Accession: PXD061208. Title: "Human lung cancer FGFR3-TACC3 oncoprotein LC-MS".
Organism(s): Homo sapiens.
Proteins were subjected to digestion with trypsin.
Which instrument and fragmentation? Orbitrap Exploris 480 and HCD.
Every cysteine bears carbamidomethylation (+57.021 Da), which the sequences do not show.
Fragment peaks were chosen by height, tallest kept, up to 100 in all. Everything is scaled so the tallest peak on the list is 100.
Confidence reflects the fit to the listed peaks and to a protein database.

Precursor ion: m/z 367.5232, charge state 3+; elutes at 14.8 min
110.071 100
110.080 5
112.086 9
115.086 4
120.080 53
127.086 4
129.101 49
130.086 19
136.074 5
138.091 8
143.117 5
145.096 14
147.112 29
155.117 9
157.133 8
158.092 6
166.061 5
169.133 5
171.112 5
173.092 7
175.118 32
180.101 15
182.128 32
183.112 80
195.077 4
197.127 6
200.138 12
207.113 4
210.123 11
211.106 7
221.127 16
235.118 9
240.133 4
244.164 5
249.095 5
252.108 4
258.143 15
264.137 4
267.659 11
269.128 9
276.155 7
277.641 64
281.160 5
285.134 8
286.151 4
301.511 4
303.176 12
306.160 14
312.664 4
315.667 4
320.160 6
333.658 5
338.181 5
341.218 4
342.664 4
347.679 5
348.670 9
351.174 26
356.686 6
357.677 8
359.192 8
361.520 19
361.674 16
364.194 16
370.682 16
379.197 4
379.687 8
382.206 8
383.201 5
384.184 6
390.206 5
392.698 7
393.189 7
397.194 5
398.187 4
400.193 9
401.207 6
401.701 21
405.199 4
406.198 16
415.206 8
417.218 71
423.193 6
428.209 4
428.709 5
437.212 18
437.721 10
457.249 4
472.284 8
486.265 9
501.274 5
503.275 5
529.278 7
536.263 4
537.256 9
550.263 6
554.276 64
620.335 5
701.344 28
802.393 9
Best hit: QVATFHNQR
Confidence in the match: 99%
Modified residues: none | Elemental formula: C47H73N17O14 | Calculated monoisotopic mass: 1099.5523 Da | Error: -4.1 ppm | Explained intensity: 52% | Protein match: Ribosome production factor 1 (RPF1, Q9H9Y2) | Position in protein: 277-285 | Neutral mass: 1099.548 Da | Order taken from the database: Q1-V2
Annotated peaks: 175.118 is y1, 303.176 is y2, 417.218 is y3, 554.276 is y4, 277.641 is y4(2+), 701.344 is y5, 351.174 is y5(2+), 802.393 is y6, 401.701 is y6(2+), 437.212 is y7(2+), 158.092 is y1-NH3, 286.151 is y2-NH3, 400.193 is y3-NH3, 536.263 is y4-H2O, 269.128 is y4-NH3(2+), 342.664 is y5-NH3(2+), 392.698 is y6-H2O(2+), 393.189 is y6-NH3(2+), 428.209 is y7-H2O(2+), 428.709 is y7-NH3(2+), 210.123 is b2-H2O, 211.106 is b2-NH3, 281.160 is b3-H2O, 382.206 is b4-H2O, 529.278 is b5-H2O, 200.138 is a2, 361.520 is precursor-H2O(3+), 143.117 is int(VA-CO), 145.096 is int(AT-CO), 171.112 is int(VA), 173.092 is int(AT), 252.108 is int(HN), 285.134 is int(FH), 320.160 is int(ATF), 110.071 is imm(H), 112.086 is imm(R-NH3), 120.080 is imm(F)